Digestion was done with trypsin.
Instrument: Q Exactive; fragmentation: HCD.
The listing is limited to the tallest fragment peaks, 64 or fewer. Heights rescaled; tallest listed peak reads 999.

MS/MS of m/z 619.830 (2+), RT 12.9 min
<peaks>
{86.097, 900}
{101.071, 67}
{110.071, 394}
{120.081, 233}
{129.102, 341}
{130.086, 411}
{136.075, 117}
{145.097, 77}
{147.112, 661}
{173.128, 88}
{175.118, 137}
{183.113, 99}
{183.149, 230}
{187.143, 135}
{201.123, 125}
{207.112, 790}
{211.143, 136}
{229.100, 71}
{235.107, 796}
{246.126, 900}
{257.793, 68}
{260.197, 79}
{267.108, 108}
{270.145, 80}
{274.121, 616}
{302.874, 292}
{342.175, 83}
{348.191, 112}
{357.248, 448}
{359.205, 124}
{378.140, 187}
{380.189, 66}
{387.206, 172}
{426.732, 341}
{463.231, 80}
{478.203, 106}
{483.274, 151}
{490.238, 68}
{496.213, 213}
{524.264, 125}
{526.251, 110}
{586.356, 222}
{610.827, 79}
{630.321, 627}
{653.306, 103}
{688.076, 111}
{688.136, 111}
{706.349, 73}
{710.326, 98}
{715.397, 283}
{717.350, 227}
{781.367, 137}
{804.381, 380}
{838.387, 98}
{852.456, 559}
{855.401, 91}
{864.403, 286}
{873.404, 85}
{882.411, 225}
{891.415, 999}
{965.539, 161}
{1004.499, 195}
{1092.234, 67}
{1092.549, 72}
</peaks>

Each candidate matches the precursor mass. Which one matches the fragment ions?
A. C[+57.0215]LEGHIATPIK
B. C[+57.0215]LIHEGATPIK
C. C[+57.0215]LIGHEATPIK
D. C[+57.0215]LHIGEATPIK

(B)
Matched fragment ions of the b and y series: 11 for A, 18 for B, 14 for C and 13 for D.

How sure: 99%
Peak identities: Imm-L/I at 86.097, Imm-H at 110.071, y1-18 at 129.102, y1-17 at 130.086, y1 at 147.112, internal-PI-28 at 183.149, internal-PI at 211.143, a2 at 246.126, y2 at 260.197, internal-HE at 267.108, internal-ATP at 270.145, b2 at 274.121, y3 at 357.248, internal-IHE at 380.189, b3 at 387.206, y8^2+ at 426.732, y9^2+ at 483.274, b9^2+ at 490.238, b4 at 524.264, y6 at 586.356, prec-18^2+ at 610.827, b5 at 653.306, b6 at 710.326, y7 at 715.397, b7 at 781.367, y8 at 852.456, b8-18 at 864.403, b8 at 882.411, y9 at 965.539, b10 at 1092.549